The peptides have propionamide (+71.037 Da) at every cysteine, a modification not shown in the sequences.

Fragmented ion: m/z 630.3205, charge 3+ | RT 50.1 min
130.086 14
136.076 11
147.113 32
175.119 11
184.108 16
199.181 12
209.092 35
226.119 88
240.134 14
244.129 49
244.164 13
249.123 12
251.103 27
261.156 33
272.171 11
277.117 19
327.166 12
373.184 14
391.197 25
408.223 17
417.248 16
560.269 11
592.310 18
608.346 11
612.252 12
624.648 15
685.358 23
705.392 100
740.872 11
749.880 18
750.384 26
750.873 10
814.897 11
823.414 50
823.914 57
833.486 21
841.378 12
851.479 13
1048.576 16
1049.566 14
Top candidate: DKFESSFSQKPSLFNK (confidence 0.99)
Theoretical neutral mass: 1887.9367 Da
Explained intensity: 73%
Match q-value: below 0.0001
Order taken from the database: D1-K2, S5-F7, S8-Q9, P11-L13
Annotation:
- y1-NH3, 130.086
- y1, 147.113
- b2-H2O, 226.119
- b2, 244.129
- internal-FE-CO, 249.123
- y2, 261.156
- internal-FE, 277.117
- b3-H2O, 373.184
- b3, 391.197
- y3, 408.223
- y7++, 417.248
- p-NH3+++, 624.648
- y12++, 685.358
- y6, 705.392
- y13-H2O++, 740.872
- y13++, 749.880
- y13++ M+1, 750.384
- b14++, 814.897
- y14++, 823.414
- y14++ M+1, 823.914
- y7, 833.486
- b7, 841.378
- y9, 1048.576

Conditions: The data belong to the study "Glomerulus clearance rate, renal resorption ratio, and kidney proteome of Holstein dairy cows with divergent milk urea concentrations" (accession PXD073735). The specimen is from Bos taurus. Conditions of this sample: strain: German Holstein; material: kidney cortex and medulla; medium: total mixed ration, 15% crude protein. The digestion used trypsin. The data come from Q Exactive HF.